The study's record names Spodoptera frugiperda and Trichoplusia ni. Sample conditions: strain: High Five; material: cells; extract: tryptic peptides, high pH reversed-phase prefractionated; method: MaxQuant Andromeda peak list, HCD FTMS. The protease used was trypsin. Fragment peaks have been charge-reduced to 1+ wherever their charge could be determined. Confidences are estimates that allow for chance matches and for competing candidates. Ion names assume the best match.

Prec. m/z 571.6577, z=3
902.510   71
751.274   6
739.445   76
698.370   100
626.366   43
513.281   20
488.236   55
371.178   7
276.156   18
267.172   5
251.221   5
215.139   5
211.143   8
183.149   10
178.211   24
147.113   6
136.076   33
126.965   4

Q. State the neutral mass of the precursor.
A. 1711.951 Da = 3 × (m/z − 1.00728).

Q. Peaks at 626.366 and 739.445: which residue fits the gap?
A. The step is 113.079; leucine or isoleucine (L/I) has residue mass 113.084 and matches it.

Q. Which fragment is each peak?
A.
698.370,y6
739.445,b6
902.510,b7
488.236,y4
626.366,b5
136.076,imm. Y
513.281,b4
276.156,y2
183.149,int. IP-CO
211.143,int. IP
147.113,y1

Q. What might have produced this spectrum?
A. RLDQLIYIPLPDEK (prob. 0.99)

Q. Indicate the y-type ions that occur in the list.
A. y1, y2, y4 and y6.